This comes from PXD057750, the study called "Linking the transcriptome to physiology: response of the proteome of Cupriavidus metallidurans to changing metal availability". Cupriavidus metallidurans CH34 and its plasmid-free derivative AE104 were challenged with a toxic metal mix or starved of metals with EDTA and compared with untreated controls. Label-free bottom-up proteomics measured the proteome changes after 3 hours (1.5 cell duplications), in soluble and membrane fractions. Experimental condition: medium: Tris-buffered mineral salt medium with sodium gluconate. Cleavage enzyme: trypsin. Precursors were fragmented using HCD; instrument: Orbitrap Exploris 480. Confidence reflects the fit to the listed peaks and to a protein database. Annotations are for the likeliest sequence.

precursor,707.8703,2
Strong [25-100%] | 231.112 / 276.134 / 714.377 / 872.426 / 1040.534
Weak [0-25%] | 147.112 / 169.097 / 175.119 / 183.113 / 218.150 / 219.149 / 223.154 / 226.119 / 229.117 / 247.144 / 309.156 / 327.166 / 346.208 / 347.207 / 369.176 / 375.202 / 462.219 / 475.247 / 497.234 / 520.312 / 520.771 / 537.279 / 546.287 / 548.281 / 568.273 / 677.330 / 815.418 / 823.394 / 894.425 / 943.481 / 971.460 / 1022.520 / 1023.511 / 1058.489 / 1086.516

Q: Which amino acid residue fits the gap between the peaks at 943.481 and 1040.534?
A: Measured gap 97.053 versus residue mass 97.053: a match to proline (P).

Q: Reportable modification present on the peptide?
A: No, nothing to report.

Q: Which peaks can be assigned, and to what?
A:
y1 147.112
y2 218.150
y3 346.208
y4 475.247
y5 546.287
y7 714.377
y8 815.418
y10 943.481
y11 1040.534
y11^2+ 520.771
b3 276.134
b4 375.202
y11-H2O 1022.520
y11-NH3 1023.511
a4 347.207
int. PA 169.097
int. FV-CO 219.149
int. PAG 226.119
int. FV 247.144
int. PAGT 327.166
int. PAAE 369.176
int. PAAEQ 497.234
int. PAAEQA 568.273

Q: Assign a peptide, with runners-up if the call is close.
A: GAFVPAGTPAAEQAK, 0.99

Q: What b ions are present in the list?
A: b3 and b4.

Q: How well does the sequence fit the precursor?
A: Compared with the calculated m/z (707.8699), the error amounts to +0.6 ppm.

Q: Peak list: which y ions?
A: y1, y2, y3, y4, y5, y7, y8, y10 and y11.

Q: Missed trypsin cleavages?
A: No missed sites.